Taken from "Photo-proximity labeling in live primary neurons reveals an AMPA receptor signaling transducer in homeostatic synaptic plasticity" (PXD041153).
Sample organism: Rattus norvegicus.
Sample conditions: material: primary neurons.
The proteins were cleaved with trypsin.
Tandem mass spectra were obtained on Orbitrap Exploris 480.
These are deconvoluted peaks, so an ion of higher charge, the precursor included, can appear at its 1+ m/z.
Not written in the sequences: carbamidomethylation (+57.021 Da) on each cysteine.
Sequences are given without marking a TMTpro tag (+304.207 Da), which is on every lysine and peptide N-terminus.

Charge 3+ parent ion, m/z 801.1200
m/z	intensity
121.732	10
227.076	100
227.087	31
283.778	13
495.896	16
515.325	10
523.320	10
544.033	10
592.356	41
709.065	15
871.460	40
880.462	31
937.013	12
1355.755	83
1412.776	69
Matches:
1. AFNNKGDGPYSLIAVIN	0.90
Share of listed intensity explained: 58%; Cleavages seen: 6 of 16; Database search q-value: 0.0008; Organism: Rattus norvegicus; Observed mass: 2400.338 Da; Residues the ladder does not order: A1-F2, N3-K5, G6-D7, P9-S11, I13-N17
Ions assigned:
121.732	10	?
227.076	100	?
227.087	31	?
283.778	13	?
495.896	16	?
515.325	10	?
523.320	10	b2
544.033	10	?
592.356	41	b5(2+)
709.065	15	?
871.460	40	b11-18(2+)
880.462	31	b11(2+)
937.013	12	b12(2+)
1355.755	83	b7
1412.776	69	b8